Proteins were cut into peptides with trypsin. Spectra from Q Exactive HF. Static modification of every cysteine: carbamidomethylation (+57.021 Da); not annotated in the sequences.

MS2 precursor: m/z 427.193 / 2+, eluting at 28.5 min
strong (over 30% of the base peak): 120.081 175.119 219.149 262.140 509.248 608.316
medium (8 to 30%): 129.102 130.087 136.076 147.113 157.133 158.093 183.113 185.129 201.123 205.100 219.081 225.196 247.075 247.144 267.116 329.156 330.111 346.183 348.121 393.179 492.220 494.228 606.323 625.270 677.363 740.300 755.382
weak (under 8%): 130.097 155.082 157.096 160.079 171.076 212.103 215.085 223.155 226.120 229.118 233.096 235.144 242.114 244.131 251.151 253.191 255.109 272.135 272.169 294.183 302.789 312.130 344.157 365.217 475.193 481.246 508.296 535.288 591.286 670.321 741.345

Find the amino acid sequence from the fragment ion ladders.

Precursor: m/z 427.193; charge: 2+; neutral mass: 852.371 Da.

Beginning at water plus a proton (19.018), read the y ions from the C-terminus:
y1 147.113: +128.095 = K
y2 262.140: +115.027 = D
y3 393.179: +131.039 = M
y4 494.228: +101.049 = T
y5 625.270: +131.042 = M
y6 740.300: +115.030 = D
From the final y ion to the full peptide (MH+): 113.08 = L/I

With a calculated mass of 852.372 Da, LDMTMDK is the matched peptide. The mass differences alone cannot distinguish L from I.

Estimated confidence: 99%
Peak assignments: y1-H2O 129.102; y1-NH3 130.087; y1 147.113; a2 201.123; b2 229.118; y2-H2O 244.131; y2 262.140; y3 393.179; y4 494.228; y5 625.270; y6 740.300
Likely interfering peptide: VFVYGNR (2+, m/z 427.73): y1 175.119; b2 247.144; y3 346.183; y4 509.248; y5 608.316; y6 755.382